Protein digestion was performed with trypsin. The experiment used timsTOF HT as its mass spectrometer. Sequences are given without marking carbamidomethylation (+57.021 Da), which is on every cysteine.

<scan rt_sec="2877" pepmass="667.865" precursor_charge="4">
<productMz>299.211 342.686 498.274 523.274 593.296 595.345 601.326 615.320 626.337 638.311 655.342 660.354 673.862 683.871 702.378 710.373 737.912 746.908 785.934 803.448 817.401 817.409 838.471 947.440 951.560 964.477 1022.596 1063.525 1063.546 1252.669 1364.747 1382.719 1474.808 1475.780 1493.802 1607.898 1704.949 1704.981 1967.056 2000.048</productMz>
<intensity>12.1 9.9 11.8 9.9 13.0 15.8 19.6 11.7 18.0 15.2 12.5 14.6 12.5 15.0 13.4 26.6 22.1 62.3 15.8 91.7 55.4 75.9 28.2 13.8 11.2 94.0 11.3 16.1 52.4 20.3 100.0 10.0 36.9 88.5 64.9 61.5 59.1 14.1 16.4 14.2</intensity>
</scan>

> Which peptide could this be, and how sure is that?
KAVNTSTDFVIQLDNAIKN(deam)SYVVK, probability 98%

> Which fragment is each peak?
299.211 b3
342.686 b7-H2O²⁺
498.274 y13³⁺
523.274 b10-H2O²⁺
595.345 y5
601.326 b6
626.337 y11²⁺
673.862 y12-H2O²⁺
702.378 b7
710.373 y6
737.912 y13-H2O²⁺
746.908 y13²⁺
803.448 y14²⁺
817.401 b8
838.471 y7
947.440 b9-NH3
951.560 y8
964.477 b9
1022.596 y9
1063.546 b10
1252.669 b23-H2O²⁺
1364.747 y12
1474.808 y13-H2O
1475.780 y13-NH3
1704.949 y15
1967.056 y17